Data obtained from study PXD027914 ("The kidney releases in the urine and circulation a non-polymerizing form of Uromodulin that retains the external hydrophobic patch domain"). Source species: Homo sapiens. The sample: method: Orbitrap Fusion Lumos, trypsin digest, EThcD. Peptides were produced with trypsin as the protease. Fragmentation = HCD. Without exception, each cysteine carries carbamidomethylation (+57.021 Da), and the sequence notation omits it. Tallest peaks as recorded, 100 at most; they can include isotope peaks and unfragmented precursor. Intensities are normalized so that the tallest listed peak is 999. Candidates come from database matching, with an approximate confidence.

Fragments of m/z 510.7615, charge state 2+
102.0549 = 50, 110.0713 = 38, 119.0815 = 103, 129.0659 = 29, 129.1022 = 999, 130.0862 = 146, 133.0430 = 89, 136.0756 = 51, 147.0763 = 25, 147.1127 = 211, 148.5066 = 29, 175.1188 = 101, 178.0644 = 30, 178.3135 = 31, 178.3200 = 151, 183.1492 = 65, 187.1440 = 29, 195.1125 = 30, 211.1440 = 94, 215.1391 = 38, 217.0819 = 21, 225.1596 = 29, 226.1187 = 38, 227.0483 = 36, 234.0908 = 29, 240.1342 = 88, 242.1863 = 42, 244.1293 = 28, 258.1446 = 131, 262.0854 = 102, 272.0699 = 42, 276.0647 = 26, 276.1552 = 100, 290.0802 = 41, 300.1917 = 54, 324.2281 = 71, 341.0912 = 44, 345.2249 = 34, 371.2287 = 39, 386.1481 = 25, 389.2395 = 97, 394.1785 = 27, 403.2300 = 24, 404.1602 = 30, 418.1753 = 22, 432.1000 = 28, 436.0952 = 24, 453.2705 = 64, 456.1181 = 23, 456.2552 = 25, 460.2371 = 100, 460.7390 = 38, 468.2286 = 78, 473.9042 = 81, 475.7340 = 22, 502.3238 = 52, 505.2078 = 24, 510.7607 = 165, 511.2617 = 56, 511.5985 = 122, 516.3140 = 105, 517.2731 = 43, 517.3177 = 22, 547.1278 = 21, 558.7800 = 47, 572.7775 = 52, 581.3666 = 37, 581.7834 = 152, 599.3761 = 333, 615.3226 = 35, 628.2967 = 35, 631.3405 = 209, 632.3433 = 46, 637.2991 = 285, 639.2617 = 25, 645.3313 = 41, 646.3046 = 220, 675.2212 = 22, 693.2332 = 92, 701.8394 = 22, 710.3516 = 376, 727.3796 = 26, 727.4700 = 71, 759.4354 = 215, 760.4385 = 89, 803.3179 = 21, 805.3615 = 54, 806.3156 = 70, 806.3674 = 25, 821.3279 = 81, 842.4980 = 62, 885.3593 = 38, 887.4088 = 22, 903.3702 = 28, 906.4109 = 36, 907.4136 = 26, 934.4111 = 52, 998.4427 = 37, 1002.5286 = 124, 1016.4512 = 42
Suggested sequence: TCKDLLDR (confidence 90%)
Modified residues: only the fixed ones | Molecular formula: C41H73N13O15S | Monoisotopic mass: 1019.5070 Da | Error: +1.4 ppm | Intensity explained: 18% | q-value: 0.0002
Marked peaks: 175.12 = y1, 403.23 = y3, 516.31 = y4, 631.34 = y5, 759.44 = y6, 460.24 = y7²⁺, 262.09 = b2, 505.21 = b4, 234.09 = a2, 510.76 = prec²⁺, 133.04 = C(cam) immonium, 460.74 = y7²⁺ M+1, 511.26 = prec²⁺ M+1, 517.32 = y4 M+1, 632.34 = y5 M+1, 760.44 = y6 M+1
Further peaks fit a co-eluting peptide: LKECCDKPLLEK (3+, m/z 511.60): 147.11 = y1, 242.19 = b2, 276.16 = y2, 371.23 = b3, 389.24 = y3, 502.32 = y4, 599.38 = y5, 727.47 = y6, 806.32 = b6, 842.50 = y7, 934.41 = b7, 1002.53 = y8